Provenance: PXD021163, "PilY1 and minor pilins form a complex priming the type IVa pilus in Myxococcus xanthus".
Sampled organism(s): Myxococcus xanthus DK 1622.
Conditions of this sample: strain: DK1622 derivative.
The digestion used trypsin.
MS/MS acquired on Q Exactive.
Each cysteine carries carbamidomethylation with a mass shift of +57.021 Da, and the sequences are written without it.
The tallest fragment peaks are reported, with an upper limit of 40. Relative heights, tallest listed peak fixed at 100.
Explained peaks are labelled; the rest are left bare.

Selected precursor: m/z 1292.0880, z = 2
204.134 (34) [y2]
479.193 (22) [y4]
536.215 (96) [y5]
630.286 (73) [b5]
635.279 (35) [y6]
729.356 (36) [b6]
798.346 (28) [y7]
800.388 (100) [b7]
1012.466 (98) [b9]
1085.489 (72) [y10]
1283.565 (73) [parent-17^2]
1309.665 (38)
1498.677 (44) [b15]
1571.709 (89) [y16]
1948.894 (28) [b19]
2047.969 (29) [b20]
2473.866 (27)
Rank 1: RQETDVAPDGSGAVDSVTYVGCDGK
Match confidence: probable
PTMs: only the fixed ones
Chemical formula: C105H167N31O43S
Precursor error: +2.3 ppm
Matched intensity: 93%
Bond coverage: 10 of 24
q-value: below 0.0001
Organism: Myxococcus xanthus
Measured neutral mass: 2582.161 Da
Residues whose order the peaks leave open: R1-D5, P8-D9, G10-D15, S16-T18, C22-D23, G24-K25